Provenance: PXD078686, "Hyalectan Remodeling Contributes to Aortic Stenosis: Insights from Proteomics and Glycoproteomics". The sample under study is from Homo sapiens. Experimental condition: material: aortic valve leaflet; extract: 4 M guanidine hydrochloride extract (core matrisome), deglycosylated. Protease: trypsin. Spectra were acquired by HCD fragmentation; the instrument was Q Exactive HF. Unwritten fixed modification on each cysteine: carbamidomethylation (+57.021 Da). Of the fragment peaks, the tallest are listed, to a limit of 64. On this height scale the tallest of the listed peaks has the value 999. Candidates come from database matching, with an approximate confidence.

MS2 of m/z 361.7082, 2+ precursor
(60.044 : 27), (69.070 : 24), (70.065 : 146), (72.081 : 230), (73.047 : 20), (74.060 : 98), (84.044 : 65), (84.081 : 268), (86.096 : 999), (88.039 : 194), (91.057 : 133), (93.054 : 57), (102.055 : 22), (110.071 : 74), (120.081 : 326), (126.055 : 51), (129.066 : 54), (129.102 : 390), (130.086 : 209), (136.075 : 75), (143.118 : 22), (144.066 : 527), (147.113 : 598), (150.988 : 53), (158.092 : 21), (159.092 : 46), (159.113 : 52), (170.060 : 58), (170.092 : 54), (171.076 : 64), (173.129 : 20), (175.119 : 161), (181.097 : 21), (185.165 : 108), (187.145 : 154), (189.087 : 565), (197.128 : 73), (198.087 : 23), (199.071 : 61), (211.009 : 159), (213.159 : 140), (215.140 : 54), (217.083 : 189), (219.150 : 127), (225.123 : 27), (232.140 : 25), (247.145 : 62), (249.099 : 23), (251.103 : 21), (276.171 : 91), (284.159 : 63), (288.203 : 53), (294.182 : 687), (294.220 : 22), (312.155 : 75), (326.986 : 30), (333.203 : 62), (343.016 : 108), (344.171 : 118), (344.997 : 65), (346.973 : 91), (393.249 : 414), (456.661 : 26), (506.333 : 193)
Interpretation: TSTSKAK
How sure: low, 60%
Matched peaks: 147.113 = y1 +K; 189.087 = b2 +TS; 129.102 = y1-H2O; 130.086 = y1-NH3; 171.076 = b2-H2O; 74.060 = a1; 60.044 = S immonium; 84.081 = K-NH3 immonium